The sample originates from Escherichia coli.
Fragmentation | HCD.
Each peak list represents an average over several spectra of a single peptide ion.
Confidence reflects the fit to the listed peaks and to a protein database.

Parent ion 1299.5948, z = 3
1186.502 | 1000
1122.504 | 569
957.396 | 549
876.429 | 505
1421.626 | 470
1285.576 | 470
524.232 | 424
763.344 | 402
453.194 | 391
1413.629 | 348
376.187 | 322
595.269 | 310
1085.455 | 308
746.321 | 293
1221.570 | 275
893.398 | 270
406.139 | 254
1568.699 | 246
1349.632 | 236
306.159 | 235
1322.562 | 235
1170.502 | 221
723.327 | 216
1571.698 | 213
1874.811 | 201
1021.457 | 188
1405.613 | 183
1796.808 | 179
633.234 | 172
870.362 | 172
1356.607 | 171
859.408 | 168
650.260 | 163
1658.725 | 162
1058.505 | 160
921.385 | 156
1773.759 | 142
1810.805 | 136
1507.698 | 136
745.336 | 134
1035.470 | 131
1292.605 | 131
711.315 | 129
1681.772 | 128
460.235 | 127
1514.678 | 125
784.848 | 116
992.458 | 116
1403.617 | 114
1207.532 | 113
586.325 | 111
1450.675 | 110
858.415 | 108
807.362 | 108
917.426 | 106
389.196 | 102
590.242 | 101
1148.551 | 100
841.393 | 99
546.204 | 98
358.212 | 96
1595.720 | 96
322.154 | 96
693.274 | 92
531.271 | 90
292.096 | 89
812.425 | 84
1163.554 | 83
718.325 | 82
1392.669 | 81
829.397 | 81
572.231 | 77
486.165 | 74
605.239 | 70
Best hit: SGM[Oxidation]NPFLLDSEDVFIDLLTDSGTGAVTQSM[Oxidation]QAAMM[Oxidation]R
Conf.: 60%
Runners-up: SGM[Oxidation]NPFLLDSEDVFIDLLTDSGTGAVTQSM[Oxidation]QAAM[Oxidation]MR - 35%
Same sequence; the site is what is uncertain.
Peaks accounted for under the best match: 292.096: b3 | 322.154: y2 | 358.212: int(PFL) | 376.187: int(FID) | 389.196: y3-CH4SO | 406.139: b4 | 453.194: y3 | 460.235: y4-CH4SO | 486.165: b5-NH3 | 524.232: y4 | 531.271: y5-CH4SO | 586.325: int(PFLLD) | 595.269: y5 | 633.234: b6-NH3 | 650.260: b6 | 723.327: y6 | 745.336: b7-H2O | 746.321: b7-NH3 | 763.344: b7 | 812.425: b8-CH4SO | 858.415: b8-H2O | 859.408: b8-NH3 | 870.362: y7 | 876.429: b8 | 893.398: y8-CH4SO | 957.396: y8 | 1021.457: y9-CH4SO | 1085.455: y9 | 1122.504: y10-CH4SO | 1186.502: y10 | 1207.532: b11 | 1221.570: y11-CH4SO | 1285.576: y11 | 1292.605: y12-CH4SO | 1322.562: b12 | 1349.632: y13-CH4SO | 1356.607: y12 | 1403.617: b13-H2O | 1413.629: y13 | 1421.626: b13 | 1450.675: y14-CH4SO | 1507.698: y15-CH4SO | 1514.678: y14 | 1568.699: b14 | 1571.698: y15 | 1658.725: y16 | 1681.772: b15 | 1773.759: y17 | 1796.808: b16 | 1810.805: y18-CH4SO | 1874.811: y18